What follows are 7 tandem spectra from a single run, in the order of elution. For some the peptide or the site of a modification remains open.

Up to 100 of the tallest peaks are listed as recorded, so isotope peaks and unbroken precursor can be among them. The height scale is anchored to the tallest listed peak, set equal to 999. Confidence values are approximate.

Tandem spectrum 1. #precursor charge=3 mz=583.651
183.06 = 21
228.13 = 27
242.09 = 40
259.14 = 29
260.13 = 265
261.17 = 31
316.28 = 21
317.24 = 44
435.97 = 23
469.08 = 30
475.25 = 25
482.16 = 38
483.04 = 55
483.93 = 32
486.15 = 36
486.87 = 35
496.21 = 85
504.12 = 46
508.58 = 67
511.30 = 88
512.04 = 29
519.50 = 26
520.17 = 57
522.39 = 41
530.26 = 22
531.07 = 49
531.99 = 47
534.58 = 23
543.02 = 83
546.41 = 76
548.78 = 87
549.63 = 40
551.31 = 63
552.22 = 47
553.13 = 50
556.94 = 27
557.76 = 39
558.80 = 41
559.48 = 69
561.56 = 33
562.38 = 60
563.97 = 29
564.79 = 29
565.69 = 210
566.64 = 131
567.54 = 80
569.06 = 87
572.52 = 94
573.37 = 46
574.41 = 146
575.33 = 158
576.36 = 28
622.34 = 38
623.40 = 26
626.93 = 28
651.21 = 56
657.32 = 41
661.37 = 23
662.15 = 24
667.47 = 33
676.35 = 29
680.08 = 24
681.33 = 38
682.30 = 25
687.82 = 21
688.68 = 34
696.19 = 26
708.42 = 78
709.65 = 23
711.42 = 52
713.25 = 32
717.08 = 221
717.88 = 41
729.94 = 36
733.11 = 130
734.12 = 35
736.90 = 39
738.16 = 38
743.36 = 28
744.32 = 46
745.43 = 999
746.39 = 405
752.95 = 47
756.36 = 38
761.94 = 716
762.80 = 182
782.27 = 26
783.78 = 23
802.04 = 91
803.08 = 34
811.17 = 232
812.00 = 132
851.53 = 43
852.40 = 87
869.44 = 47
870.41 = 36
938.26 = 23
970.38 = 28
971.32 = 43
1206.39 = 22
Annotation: 260.13 -> y2 +LK, 733.11 -> y12^2+, 756.36 -> b6, 869.44 -> b7 +I, 970.38 -> b8 +T, 745.43 -> b12^2+, 802.04 -> b13^2+ +L, 852.40 -> b7-NH3
What it could be:
- [Carbamidomethyl]-KVINDEITKFEDLK - low

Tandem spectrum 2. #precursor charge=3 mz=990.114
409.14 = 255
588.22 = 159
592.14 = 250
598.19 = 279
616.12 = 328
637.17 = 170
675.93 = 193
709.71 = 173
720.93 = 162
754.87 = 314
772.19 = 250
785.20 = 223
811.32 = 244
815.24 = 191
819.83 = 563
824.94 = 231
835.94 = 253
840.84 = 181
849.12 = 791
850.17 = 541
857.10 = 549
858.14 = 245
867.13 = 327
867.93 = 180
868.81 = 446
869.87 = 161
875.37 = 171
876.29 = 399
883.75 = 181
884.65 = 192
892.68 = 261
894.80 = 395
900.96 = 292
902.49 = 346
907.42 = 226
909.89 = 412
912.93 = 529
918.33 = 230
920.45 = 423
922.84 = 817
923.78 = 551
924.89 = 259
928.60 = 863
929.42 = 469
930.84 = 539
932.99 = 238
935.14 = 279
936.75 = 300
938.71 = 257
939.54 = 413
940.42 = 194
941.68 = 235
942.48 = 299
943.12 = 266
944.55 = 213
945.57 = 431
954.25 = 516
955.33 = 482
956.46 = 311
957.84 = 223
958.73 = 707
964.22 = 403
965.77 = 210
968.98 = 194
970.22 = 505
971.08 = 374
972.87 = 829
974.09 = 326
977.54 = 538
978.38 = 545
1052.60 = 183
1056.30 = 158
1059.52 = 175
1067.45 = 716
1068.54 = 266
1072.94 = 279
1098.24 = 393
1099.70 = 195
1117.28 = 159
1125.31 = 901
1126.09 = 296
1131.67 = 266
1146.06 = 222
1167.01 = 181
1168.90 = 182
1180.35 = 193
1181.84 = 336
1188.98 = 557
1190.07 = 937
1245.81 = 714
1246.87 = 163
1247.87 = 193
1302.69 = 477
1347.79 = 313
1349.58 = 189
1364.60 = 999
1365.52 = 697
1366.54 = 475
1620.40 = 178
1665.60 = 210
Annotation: 409.14 -> y3 +AYR, 637.17 -> y5 +LD, 978.38 -> y8 +EPD, 754.87 -> y13^2+, 1067.45 -> y18^2+, 1125.31 -> y19^2+ +N[Deamidated], 1188.98 -> y20^2+ +Q, 1245.81 -> y21^2+ +I, 922.84 -> y23^3+ +YI, 592.14 -> b5, 811.32 -> b13^2+, 875.37 -> b8-NH3
What it could be:
- TTYIIQN[Deamidated]GNYYKC[Carbamidomethyl]PEGSEPDLDAYR - fairly high

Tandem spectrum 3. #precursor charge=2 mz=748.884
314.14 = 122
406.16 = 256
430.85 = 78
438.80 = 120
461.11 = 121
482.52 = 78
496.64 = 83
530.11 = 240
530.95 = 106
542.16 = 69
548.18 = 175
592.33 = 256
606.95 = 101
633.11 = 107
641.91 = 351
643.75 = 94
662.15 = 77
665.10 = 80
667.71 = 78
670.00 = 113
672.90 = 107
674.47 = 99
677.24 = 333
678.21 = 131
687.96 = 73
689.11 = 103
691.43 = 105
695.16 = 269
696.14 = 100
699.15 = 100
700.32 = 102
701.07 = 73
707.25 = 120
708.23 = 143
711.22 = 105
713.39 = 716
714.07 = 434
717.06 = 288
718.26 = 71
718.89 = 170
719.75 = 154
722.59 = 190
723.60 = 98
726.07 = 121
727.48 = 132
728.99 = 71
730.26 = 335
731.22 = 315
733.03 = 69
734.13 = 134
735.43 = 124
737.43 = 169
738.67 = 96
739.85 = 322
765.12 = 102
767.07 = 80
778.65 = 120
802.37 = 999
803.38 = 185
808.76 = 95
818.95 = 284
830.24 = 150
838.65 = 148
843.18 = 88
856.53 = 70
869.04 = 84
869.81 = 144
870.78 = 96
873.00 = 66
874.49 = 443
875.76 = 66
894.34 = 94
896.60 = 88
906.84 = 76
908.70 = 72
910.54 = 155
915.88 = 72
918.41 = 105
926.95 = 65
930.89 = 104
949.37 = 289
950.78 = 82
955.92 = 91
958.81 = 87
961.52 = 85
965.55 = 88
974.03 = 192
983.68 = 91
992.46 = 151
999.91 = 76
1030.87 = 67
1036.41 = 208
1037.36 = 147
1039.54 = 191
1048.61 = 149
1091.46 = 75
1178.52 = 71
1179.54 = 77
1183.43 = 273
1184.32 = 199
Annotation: 406.16 -> y4, 802.37 -> y8, 949.37 -> y9 +F, 1036.41 -> y10 +S, 1183.43 -> y11 +F, 592.33 -> y11^2+, 641.91 -> y12^2+ +V, 691.43 -> y13^2+ +V, 314.14 -> b3 +DVV, 461.11 -> b4 +F, 548.18 -> b5 +S, 695.16 -> b6 +F, 992.46 -> b9 +PVT, 1091.46 -> b10 +V, 1178.52 -> b11 +S, 530.11 -> b5-H2O, 677.24 -> b6-H2O, 739.85 -> precursor-H2O^2+, 530.95 -> b5-H2O iso1, 678.21 -> b6-H2O iso1, 696.14 -> b6 iso1, 803.38 -> y8 iso1, 1037.36 -> y10 iso1, 1184.32 -> y11 iso1
What it could be:
- DVVFSFPVTVSN[Deamidated]GK - fairly high

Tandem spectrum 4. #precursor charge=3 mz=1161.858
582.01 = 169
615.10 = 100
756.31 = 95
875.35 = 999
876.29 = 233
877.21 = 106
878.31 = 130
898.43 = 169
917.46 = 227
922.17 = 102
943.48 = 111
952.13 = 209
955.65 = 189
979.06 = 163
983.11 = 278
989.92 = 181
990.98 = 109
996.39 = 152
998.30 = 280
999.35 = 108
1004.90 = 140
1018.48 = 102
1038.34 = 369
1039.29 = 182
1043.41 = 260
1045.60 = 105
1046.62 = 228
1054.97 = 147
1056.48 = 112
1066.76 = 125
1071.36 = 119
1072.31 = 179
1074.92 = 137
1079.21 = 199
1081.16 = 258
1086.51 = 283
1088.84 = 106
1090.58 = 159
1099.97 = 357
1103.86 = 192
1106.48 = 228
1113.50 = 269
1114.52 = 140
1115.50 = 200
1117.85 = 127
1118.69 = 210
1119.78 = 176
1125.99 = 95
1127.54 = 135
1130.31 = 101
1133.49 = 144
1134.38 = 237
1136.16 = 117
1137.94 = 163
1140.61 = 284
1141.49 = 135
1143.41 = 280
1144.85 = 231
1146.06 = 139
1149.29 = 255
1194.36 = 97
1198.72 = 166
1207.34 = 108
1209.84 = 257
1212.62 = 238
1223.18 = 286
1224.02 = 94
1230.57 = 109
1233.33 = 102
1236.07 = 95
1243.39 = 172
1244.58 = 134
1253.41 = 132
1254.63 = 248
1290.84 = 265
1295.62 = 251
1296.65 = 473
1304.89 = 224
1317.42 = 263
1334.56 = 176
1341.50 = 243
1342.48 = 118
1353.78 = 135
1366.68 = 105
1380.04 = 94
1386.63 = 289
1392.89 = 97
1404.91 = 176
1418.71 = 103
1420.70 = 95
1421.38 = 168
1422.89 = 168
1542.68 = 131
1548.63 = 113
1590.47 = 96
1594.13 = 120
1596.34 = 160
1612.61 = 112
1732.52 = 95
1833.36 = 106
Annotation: 615.10 -> y5, 875.35 -> y7 +PY, 1038.34 -> y8 +Y, 989.92 -> y16^2+, 1136.16 -> y18^2+ +EY, 756.31 -> b7, 998.30 -> b9 +EI, 1212.62 -> b11 +TL, 1341.50 -> b12 +E, 917.46 -> b16^2+, 1099.97 -> b19^2+ +SYD, 1223.18 -> b21^2+ +DM, 1071.36 -> y17^2+ or a10, 876.29 -> y7 iso1, 999.35 -> b9 iso1, 1039.29 -> y8 iso1, 1342.48 -> b12 iso1
What it could be:
- ISGQQNQEITLEYLDTSYDDMYPYSFSFK at M+1 - fairly high

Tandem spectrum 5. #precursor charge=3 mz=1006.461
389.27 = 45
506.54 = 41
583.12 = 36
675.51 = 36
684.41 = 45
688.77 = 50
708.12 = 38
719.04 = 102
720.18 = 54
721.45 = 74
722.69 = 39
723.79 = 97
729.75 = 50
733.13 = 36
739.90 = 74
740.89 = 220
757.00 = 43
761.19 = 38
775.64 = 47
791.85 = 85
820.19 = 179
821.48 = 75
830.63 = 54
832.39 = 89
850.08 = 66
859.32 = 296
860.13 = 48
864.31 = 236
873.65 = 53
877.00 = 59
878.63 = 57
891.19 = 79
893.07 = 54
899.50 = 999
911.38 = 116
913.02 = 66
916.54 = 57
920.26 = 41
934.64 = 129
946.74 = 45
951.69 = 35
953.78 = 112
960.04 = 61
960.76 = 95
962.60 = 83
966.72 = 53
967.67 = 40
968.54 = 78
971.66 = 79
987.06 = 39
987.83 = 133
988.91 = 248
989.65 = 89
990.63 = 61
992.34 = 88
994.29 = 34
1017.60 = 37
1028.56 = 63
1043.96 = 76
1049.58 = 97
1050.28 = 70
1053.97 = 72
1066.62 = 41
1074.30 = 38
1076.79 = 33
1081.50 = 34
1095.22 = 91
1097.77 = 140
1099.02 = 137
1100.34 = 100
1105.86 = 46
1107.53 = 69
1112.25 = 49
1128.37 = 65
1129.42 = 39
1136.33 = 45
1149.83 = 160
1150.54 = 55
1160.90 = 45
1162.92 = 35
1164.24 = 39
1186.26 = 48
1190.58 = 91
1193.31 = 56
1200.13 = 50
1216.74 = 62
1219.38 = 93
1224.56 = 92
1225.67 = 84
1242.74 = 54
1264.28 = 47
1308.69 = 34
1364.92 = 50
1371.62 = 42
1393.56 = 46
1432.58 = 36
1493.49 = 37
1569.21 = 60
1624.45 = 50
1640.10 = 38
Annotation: 719.04 -> y7, 820.19 -> y8 +T, 1393.56 -> y13, 832.39 -> y16^2+ +NGV, 953.78 -> y18^2+ +IE, 1224.56 -> b11, 1049.58 -> b19^2+, 720.18 -> y7 iso1, 1225.67 -> b11 iso1
What it could be:
- QGDDGDNFYVIENGVFDVLVTGDDGVEK at M+1 - low

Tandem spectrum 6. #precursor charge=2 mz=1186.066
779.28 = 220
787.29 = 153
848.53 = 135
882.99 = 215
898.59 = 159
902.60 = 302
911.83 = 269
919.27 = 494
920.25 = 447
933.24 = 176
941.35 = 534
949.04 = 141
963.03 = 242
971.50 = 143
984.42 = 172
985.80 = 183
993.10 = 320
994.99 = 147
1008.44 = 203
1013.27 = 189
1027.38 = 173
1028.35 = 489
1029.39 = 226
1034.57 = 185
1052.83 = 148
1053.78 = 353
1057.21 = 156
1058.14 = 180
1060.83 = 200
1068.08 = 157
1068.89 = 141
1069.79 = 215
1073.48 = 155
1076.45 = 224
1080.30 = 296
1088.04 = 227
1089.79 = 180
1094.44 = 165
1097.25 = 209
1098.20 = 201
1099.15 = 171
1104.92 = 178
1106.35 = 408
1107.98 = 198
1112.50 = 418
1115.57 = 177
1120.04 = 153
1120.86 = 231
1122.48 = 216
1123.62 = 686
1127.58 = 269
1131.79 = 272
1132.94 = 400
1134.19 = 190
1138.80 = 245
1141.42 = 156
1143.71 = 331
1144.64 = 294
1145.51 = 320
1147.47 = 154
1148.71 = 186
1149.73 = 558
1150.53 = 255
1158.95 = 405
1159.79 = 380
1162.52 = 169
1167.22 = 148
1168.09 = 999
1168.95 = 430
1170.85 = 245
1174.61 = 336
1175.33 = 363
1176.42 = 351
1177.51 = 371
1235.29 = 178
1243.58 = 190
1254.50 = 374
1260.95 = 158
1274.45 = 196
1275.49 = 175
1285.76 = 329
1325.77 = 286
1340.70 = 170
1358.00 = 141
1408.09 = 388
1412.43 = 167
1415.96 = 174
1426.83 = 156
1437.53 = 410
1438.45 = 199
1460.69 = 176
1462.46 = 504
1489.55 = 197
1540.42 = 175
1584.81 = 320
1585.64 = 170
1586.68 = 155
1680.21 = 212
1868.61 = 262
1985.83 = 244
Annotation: 941.35 -> y7, 1028.35 -> y8 +S, 1175.33 -> y9 +F, 1274.45 -> y10 +V, 1437.53 -> y11 +Y, 1584.81 -> y12 +F, 1985.83 -> y16, 933.24 -> b9, 1029.39 -> y8 iso1, 1275.49 -> y10 iso1, 1438.45 -> y11 iso1, 1585.64 -> y12 iso1
What it could be:
- LAEATGNEFYVFSYFEDVLR at M+1 - medium

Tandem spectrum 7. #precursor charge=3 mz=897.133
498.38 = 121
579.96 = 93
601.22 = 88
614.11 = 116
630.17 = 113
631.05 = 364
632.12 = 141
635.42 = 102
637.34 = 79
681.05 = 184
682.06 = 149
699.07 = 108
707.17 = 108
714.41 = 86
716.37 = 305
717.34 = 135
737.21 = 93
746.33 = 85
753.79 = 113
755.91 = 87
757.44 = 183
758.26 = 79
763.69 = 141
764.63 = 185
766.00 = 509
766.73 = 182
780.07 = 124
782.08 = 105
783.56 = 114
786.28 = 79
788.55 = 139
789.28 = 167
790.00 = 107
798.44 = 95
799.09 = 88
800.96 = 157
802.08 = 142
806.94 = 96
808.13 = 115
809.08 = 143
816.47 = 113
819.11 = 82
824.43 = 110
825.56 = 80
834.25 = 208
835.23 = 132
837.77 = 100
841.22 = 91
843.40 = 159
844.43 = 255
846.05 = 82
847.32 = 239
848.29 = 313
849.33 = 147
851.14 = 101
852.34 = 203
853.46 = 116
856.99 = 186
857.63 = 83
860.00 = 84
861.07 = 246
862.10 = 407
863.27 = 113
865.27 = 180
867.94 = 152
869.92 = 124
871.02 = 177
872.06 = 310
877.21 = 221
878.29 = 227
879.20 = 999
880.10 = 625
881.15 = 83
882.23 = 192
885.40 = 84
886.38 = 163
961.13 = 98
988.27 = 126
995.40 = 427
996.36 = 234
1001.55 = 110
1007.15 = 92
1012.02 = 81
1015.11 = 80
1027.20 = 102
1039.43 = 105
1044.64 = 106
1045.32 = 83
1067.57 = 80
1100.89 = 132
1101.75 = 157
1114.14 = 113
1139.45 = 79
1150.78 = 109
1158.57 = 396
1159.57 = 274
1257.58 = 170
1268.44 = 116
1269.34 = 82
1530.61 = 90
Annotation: 601.22 -> y5, 714.41 -> y6 +L, 995.40 -> y9 +PLA, 1158.57 -> y10 +Y, 1114.14 -> y19^2+, 1139.45 -> b10, 1268.44 -> b11 +E, 716.37 -> b12^2+ +Y, 1530.61 -> b13 +V, 766.00 -> b13^2+, 847.32 -> b14^2+ +Y, 988.27 -> b17^2+ +PLA, 1044.64 -> b18^2+ +L, 1150.78 -> b20^2+ +LV, 1257.58 -> b22^2+ or y11, 996.36 -> y9 iso1, 1159.57 -> y10 iso1, 1269.34 -> b11 iso1
What it could be:
- QAVYNYSAELEYVYPLALLVDVR at M+1 - medium

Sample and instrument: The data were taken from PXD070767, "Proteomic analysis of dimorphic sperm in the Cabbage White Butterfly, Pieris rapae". Sample source (organism): Pieris rapae rapae. Sample details: health: wild-caught adult male. The digest was prepared with trypsin. Instrument used: Orbitrap Fusion Lumos. Fragmentation used: CID. MS2 resolution: low (0.5 m/z tolerance).